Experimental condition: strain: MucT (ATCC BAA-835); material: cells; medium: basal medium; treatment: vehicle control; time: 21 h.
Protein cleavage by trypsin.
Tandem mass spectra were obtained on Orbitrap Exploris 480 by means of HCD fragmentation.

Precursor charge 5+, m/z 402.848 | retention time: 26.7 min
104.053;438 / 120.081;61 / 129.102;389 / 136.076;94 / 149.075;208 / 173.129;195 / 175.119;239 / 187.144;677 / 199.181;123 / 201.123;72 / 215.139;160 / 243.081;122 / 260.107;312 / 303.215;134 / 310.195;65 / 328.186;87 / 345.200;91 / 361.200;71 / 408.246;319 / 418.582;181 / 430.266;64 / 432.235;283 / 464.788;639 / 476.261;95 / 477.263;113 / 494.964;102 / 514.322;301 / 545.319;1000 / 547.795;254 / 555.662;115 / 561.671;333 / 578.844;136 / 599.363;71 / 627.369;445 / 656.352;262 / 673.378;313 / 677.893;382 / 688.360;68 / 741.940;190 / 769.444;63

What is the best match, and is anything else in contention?
* TLLSLKTPEVIIRNEKR (confidence 0.99)

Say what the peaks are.
int LS-CO at 173.129, y(1) at 175.119, a(2) at 187.144, int LS at 201.123, b(2) at 215.139, y(2) at 303.215, y(7)+++ at 310.195, y(6)++ at 408.246, y(10)+++ at 418.582, int SLKT at 430.266, y(7)++ at 464.788, y(12)+++ at 494.964, y(8)++ at 514.322, y(14)+++ at 561.671, y(9)++ at 578.844, y(15)+++ at 599.363, y(10)++ at 627.369, y(11)++ at 677.893, y(12)++ at 741.940

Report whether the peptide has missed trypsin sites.
3, namely after K6, R13 and K16.

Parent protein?
DNA-directed RNA polymerase subunit beta' (rpoC, B2UQY1), residues 285 to 301.

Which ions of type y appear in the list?
y1, y2, y6, y7, y8, y9, y10, y11, y12, y14 and y15.